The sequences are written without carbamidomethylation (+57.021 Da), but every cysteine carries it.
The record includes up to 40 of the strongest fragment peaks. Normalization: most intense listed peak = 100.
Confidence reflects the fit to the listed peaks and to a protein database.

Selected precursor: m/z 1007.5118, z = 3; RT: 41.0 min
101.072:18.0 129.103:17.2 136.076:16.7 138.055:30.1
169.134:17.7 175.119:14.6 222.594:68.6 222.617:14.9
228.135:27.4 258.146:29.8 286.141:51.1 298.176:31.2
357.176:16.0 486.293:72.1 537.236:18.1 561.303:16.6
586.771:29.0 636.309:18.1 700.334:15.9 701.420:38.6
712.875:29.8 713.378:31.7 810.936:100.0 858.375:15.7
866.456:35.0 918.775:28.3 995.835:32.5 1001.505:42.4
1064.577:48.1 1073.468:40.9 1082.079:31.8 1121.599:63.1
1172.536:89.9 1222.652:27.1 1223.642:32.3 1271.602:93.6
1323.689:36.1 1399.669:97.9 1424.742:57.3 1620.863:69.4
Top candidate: DGLASYNHSQVVQPVTTTGPEHSKPLEK with an M+1 precursor (0.90)
PTMs: none
Elemental formula: C131H207N37O45
Theoretical neutral mass: 3018.5047 Da
Matched intensity: 83%
Bond coverage: 14 of 27
Organism: Homo sapiens
Residues whose order the peaks leave open: D1-L3, S5-H8, S9-Q10, P14-V15, P20-H22, S23-K24, P25-K28
Annotation: 101.072 (immonium Q), 129.103 (y1-H2O), 136.076 (immonium Y), 228.135 (internal QV), 258.146 (a3), 286.141 (b3), 298.176 (internal PVT), 357.176 (b4), 486.293 (y4), 537.236 (b10++), 561.303 (y10++), 586.771 (b11++), 636.309 (b12++), 700.334 (b13++), 701.420 (y6), 712.875 (y13++), 713.378 (y13++ isotope), 810.936 (y15++), 858.375 (b8), 866.456 (y16-NH3++), 1001.505 (p-NH3+++), 1064.577 (y9), 1073.468 (b10), 1121.599 (y10), 1172.536 (b11), 1222.652 (y11), 1271.602 (b12), 1323.689 (y12), 1399.669 (b13), 1424.742 (y13), 1620.863 (y15)

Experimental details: Material from Homo sapiens was analysed. The sample: material: kidney tissue; method: LC-MS/MS, Q Exactive HF. Digestion: trypsin. Fragmentation was done with HCD.